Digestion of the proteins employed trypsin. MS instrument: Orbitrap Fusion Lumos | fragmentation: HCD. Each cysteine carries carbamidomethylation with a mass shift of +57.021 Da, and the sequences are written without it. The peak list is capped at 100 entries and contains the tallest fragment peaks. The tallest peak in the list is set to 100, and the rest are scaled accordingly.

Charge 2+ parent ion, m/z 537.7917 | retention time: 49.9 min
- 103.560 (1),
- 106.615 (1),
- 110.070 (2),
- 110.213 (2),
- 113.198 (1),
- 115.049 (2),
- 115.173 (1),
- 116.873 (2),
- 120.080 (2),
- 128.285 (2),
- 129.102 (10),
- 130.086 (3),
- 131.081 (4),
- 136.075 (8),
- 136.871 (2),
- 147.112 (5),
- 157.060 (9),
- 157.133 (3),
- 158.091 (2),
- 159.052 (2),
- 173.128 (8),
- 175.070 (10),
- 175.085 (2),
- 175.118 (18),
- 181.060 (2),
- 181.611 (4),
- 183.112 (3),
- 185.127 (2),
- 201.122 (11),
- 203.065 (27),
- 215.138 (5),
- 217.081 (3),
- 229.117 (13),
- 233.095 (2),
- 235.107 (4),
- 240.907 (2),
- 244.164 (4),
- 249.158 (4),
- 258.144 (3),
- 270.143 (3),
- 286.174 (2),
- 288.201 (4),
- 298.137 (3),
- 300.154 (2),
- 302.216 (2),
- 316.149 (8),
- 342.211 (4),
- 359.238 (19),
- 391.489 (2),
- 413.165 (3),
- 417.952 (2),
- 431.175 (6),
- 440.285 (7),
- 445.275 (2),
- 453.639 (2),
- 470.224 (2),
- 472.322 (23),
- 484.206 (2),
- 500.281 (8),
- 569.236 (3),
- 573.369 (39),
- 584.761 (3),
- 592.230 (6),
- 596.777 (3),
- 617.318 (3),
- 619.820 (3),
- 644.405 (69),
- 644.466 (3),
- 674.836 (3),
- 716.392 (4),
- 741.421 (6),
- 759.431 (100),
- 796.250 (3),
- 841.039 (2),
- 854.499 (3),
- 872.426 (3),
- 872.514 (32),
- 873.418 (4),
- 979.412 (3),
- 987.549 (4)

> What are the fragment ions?
157.13 [internal-LA-CO] | 158.09 [y1-NH3] | 175.07 [a2] | 175.12 [y1] | 185.13 [internal-LA] | 201.12 [internal-DL-CO] | 203.07 [b2] | 215.14 [internal-TL] | 229.12 [internal-DL] | 286.17 [internal-ATL] | 288.20 [y2] | 298.14 [b3-H2O] | 300.15 [internal-LDA] | 316.15 [b3] | 342.21 [y3-NH3] | 359.24 [y3] | 413.17 [b4-H2O] | 431.18 [b4] | 472.32 [y4] | 484.21 [b5-H2O] | 573.37 [y5] | 644.41 [y6] | 741.42 [y7-H2O] | 759.43 [y7] | 854.50 [y8-H2O] | 872.51 [y8] | 987.55 [y9]

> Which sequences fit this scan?
* SDLDATLALR (99%)

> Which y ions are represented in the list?
y1, y2, y3, y4, y5, y6, y7, y8 and y9.

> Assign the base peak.
Identity of m/z 759.431: y7 - the last 7 residues (DATLALR), charge 1+.